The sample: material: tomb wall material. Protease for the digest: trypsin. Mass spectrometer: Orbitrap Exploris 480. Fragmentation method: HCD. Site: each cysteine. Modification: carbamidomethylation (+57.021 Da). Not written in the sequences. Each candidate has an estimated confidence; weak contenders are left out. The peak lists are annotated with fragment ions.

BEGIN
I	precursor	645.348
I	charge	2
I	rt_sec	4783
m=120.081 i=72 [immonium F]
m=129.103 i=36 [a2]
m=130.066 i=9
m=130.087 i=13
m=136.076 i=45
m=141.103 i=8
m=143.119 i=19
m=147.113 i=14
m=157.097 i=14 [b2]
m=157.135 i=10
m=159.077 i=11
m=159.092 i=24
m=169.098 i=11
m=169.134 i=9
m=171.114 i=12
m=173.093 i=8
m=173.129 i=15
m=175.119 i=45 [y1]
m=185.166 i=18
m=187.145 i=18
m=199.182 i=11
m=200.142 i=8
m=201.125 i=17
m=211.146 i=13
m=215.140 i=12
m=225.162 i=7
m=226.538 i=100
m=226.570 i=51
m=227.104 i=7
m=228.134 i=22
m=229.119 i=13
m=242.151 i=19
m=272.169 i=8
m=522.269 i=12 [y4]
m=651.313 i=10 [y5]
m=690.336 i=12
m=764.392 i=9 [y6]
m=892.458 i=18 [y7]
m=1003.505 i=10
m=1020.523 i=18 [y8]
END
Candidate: GVLQQLEAFER
Confidence: confident
Bond coverage: 7 of 10; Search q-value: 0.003